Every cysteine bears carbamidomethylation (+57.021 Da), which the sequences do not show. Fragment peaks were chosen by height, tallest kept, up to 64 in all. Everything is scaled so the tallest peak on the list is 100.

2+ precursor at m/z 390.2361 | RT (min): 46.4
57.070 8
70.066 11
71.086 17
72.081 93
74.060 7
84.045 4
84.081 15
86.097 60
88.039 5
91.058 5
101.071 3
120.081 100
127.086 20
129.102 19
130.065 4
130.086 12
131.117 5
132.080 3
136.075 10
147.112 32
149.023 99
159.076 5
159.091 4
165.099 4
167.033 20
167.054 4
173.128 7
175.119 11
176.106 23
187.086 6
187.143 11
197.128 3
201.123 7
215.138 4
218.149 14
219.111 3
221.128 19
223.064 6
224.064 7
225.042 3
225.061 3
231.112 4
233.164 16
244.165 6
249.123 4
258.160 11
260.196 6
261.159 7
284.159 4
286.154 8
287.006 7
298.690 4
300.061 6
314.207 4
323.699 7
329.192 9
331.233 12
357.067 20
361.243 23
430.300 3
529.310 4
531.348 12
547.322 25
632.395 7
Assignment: FTTVLAK
Probability correct: 99%
Formula: C37H62N8O10 | Calculated monoisotopic mass: 778.4589 Da | Precursor error: -1.6 ppm | Backbone bonds with an ion: 6 of 6 | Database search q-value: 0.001 | Taxon: Saccharomyces cerevisiae | Stretches of unproven order: none
Identified fragments: imm(V) 72.08, imm(T) 74.06, imm(K-NH3) 84.08, imm(L/I) 86.10, imm(F) 120.08, y1-H2O 129.10, y1-NH3 130.09, y1 147.11, y2-NH3 201.12, y2 218.15, a2 221.13, b2-H2O 231.11, b2 249.12, y3-NH3 314.21, y3 331.23, y4 430.30, y5 531.35, y6 632.40

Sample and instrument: Sample from Saccharomyces cerevisiae. Sample conditions: strain: S288c (ATCC 204508); material: tryptic digest of whole cells with spiked-in protein digests; spike-in mixture: sample 1. enzyme=trypsin. Note that the data were acquired on Q Exactive with HCD fragmentation.